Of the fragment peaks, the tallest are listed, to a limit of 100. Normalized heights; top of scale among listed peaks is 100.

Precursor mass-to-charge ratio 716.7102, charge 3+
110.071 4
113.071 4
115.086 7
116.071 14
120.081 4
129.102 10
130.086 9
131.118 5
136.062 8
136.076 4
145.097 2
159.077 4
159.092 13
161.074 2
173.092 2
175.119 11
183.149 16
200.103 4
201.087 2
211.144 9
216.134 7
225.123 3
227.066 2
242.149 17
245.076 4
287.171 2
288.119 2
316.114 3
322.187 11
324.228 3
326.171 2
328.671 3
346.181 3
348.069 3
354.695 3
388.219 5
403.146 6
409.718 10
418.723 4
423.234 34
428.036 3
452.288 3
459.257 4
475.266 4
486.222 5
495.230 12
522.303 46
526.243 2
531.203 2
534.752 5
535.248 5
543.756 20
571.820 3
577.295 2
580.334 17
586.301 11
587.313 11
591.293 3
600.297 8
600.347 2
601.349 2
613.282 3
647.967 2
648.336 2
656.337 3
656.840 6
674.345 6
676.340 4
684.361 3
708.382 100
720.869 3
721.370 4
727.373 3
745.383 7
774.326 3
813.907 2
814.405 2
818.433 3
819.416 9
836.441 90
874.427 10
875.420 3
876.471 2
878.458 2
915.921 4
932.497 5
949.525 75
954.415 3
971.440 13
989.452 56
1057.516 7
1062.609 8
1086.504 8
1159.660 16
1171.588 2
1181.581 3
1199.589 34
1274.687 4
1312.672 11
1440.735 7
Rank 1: SKATAQSAEDPILQWVTFR 0.99
Modifications: none
Precursor mass error: +3.6 ppm
Intensity explained: 86%
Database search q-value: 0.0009
Species: Pseudomonas aeruginosa
Residues whose order the peaks leave open: S1-K2
Labelled peaks: imm F 120.081, internal AT-CO 145.097, internal SA 159.077, imm W 159.092, internal AT 173.092, y1+ 175.119, internal PI-CO 183.149, internal AQ 200.103, internal AE 201.087, internal PI 211.144, b2+ 216.134, internal ED-H2O 227.066, internal LQ 242.149, internal ED 245.076, b3+ 287.171, internal SAE 288.119, internal AED 316.114, y2+ 322.187, internal PIL 324.228, internal DPI 326.171, b7-H2O++ 328.671, y5-NH3++ 346.181, y5++ 354.695, b4+ 388.219, internal SAED 403.146, y6-H2O++ 409.718, y6++ 418.723, y3+ 423.234, internal PILQ 452.288, b5+ 459.257, y7++ 475.266, b10-H2O++ 486.222, b10++ 495.230, y4+ 522.303, b11-H2O++ 534.752, b11-NH3++ 535.248, b11++ 543.756, y9-NH3++ 571.820, y9++ 580.334, b6+ 587.313, b12-H2O++ 591.293, b12++ 600.297, b7-H2O+ 656.337, b13++ 656.840, b7+ 674.345, y5+ 708.382, b14++ 720.869, b14++ iso1 721.370, b8-H2O+ 727.373, b8+ 745.383, b15++ 813.907, b15++ iso1 814.405, y6-H2O+ 818.433, y6-NH3+ 819.416, y6+ 836.441, b9+ 874.427, y7-NH3+ 932.497, y7+ 949.525, b10-H2O+ 971.440, b10+ 989.452, y8+ 1062.609, b11+ 1086.504, y9+ 1159.660, a12+ 1171.588, b12-H2O+ 1181.581, b12+ 1199.589, y10+ 1274.687, b13+ 1312.672, b14+ 1440.735

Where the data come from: Organism: Pseudomonas aeruginosa PAO1. The digest was prepared with trypsin. Instrument: Q Exactive HF; fragmentation: HCD.